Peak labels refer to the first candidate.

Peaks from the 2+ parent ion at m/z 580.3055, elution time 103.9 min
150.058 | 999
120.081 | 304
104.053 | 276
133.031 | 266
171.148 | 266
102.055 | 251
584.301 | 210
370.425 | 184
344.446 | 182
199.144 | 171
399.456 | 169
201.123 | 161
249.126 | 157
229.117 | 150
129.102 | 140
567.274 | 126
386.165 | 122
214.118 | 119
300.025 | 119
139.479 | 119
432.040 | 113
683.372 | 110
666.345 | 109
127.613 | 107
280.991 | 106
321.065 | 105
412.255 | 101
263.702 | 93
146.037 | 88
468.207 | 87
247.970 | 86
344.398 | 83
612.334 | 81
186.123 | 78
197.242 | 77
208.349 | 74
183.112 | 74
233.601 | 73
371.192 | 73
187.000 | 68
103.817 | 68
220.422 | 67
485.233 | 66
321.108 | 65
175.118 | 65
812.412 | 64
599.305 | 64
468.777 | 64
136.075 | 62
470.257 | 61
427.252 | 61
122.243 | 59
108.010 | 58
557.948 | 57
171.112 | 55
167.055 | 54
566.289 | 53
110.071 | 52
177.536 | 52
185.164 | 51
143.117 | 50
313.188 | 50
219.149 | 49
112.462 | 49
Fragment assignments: y1 at 150.058; y2 at 249.126; b2 at 199.144; b3 at 313.188; b4 at 412.255; b6 at 584.301; b7 at 683.372; b6-H2O at 566.289; b6-NH3 at 567.274; b7-NH3 at 666.345; a2 at 171.148; internal VGDV at 371.192; internal NVGD at 386.165; internal VVEV at 427.252; Imm-E at 102.055; Imm-M at 104.053
Call: VVNVGDVVEVM - 0.99
Mods: none
Chemical formula: C50H86N12O17S
Cleavages seen: 7 of 10
Protein match: Small ribosomal subunit protein bS1 (rpsA, P0AG69)
Position in protein: 321-331
Neutral mass: 1158.596 Da
Residues the ladder does not order: G5-D6, V8-E9

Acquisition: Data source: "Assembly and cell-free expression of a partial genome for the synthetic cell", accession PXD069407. Sample details: material: cell-free expression reaction (PURE system); time: 16 h at 37 °C; extract: tryptic digest. Protein cleavage by trypsin. Acquisition was done on Q Exactive.